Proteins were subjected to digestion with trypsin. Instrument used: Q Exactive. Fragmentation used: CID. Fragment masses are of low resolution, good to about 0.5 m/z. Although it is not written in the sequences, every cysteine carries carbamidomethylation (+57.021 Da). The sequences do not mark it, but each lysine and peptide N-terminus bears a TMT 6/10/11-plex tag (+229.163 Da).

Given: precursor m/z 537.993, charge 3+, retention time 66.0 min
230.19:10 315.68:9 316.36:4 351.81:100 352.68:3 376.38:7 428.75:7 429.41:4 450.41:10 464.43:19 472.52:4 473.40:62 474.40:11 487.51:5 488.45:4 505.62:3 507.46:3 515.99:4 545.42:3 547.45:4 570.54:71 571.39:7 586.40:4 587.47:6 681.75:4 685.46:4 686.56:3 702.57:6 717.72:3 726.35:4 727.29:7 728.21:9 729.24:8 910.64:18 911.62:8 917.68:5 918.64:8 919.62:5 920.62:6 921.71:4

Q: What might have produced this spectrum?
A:
1. KDPGAPDPK 0.99

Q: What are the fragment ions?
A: {"b2 2+": 351.81, "b7 2+": 570.54, "y2": 473.40, "b5 2+": 464.43, "y7": 910.64, "y2 13C": 474.40, "y7 13C": 911.62, "y1": 376.38, "b1": 587.47, "b2": 702.57, "y4": 685.46}

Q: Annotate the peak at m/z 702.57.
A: m/z 702.57 = b2; the first 2 residues (KD), charge 1+.

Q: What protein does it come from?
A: Myosin light chain kinase 2, skeletal/cardiac muscle (Mylk2, Q8VCR8), residues 52 to 60.